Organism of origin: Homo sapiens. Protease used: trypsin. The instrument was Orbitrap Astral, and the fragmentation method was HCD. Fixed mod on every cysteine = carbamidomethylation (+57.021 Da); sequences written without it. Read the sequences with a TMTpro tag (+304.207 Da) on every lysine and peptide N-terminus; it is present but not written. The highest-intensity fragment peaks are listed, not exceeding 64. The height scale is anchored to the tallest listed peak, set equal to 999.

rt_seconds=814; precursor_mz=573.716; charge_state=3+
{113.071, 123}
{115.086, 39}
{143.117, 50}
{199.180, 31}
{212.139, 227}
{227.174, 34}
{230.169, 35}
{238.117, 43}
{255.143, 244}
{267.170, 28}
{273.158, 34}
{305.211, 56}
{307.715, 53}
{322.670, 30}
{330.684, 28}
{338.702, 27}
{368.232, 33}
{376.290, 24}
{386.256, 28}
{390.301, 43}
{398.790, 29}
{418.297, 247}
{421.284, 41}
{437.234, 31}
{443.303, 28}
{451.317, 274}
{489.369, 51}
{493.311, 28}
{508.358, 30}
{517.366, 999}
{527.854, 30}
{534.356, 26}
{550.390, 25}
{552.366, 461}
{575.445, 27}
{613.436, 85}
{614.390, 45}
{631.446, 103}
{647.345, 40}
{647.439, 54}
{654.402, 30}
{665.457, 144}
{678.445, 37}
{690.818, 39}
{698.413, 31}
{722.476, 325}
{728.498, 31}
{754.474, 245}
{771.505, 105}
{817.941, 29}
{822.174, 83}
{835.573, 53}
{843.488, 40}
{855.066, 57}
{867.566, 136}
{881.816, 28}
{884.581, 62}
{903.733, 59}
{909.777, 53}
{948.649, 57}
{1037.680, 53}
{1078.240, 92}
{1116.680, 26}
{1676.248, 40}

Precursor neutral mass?
1718.126 Da. Working: subtract the proton mass 1.00728 from the m/z, then multiply by 3.

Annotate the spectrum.
451.317 is y1 | 552.366 is y2 | 665.457 is y3 | 722.476 is y4 | 835.573 is y5 | 948.649 is y6 | 418.297 is b1 | 517.366 is b2 | 771.505 is b4 | 386.256 is b4^2+ | 884.581 is b5 | 527.854 is b7^2+ | 534.356 is y2-H2O | 647.439 is y3-H2O | 754.474 is b4-NH3 | 867.566 is b5-NH3 | 1037.680 is b7-NH3 | 390.301 is a1 | 489.369 is a2 | 199.180 is int LL-CO | 227.174 is int LL | 255.143 is int PR[Deamidated] | 368.232 is int PR[Deamidated]L

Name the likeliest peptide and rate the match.
LVPR[Deamidated]LLGITK
Confidence: fairly high

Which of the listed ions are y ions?
y1, y2, y3, y4, y5 and y6.

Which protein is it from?
Talin-1 (TLN1, Q9Y490), residues 325 to 334 (not unique: other genes encoding it, 1).

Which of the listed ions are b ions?
b1, b2, b4, b5 and b7.

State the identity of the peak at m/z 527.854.
The peak at m/z 527.854 comes from b7^2+, that is, the first 7 residues (LVPRLLG), charge 2+.